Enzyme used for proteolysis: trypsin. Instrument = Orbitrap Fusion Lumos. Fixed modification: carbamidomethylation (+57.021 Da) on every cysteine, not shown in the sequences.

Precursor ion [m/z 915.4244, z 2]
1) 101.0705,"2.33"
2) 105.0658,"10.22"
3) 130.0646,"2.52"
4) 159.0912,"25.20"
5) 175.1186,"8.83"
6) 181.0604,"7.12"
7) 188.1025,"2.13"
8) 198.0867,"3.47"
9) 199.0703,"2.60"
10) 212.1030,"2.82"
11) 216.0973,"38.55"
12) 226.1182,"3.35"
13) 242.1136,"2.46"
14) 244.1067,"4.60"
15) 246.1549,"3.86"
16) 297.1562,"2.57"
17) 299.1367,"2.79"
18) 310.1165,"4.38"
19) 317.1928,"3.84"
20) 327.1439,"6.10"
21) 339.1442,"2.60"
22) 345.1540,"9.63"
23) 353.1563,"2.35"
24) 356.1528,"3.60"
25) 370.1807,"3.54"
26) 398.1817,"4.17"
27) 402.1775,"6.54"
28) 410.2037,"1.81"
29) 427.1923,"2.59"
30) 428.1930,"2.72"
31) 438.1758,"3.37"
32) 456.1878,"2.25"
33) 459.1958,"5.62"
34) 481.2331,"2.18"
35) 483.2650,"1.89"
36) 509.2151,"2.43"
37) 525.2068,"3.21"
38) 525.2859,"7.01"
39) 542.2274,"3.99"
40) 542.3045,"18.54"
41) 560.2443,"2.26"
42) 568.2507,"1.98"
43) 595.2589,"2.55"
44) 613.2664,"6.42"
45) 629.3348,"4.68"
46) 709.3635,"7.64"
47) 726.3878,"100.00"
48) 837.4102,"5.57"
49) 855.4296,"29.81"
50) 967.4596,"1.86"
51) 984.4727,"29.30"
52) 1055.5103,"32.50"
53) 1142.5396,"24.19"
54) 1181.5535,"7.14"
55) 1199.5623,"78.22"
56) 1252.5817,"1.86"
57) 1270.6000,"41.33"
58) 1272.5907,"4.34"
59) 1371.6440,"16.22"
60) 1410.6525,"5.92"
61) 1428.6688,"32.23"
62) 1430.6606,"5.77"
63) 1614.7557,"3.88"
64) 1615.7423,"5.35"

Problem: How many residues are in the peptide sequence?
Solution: 18 amino acid residues.

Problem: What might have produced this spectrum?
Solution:
1) SQWGTAGSAEEPSPQAAR - 0.99

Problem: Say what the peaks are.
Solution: 101.0705 -> Imm-Q; 159.0912 -> Imm-W; 175.1186 -> y1; 188.1025 -> a2; 198.0867 -> b2-H2O; 199.0703 -> b2-NH3; 216.0973 -> b2; 226.1182 -> PQ internal; 244.1067 -> WG internal; 246.1549 -> y2; 297.1562 -> PQA internal; 317.1928 -> y3; 327.1439 -> WGT-H2O internal; 345.1540 -> WGT internal; 402.1775 -> b3; 410.2037 -> PSPQ internal; 459.1958 -> b4; 542.3045 -> y5; 560.2443 -> b5; 613.2664 -> b6-H2O; 629.3348 -> y6; 709.3635 -> y7-NH3; 726.3878 -> y7; 855.4296 -> y8; 984.4727 -> y9; 1055.5103 -> y10; 1142.5396 -> y11; 1181.5535 -> y12-H2O; 1199.5623 -> y12; 1252.5817 -> y13-H2O; 1270.6000 -> y13; 1371.6440 -> y14; 1410.6525 -> y15-H2O; 1428.6688 -> y15; 1614.7557 -> y16

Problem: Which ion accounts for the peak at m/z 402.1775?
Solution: The m/z 402.1775 peak is b3, meaning the first 3 residues (SQW), charge 1+.

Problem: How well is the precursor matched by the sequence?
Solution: Against the calculated m/z of 915.4243, the error is +0.1 ppm.

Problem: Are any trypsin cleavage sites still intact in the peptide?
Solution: Missed cleavages: none.

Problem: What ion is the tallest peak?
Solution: The annotation at m/z 726.3878 is y7, which stands for the last 7 residues (PSPQAAR), charge 1+.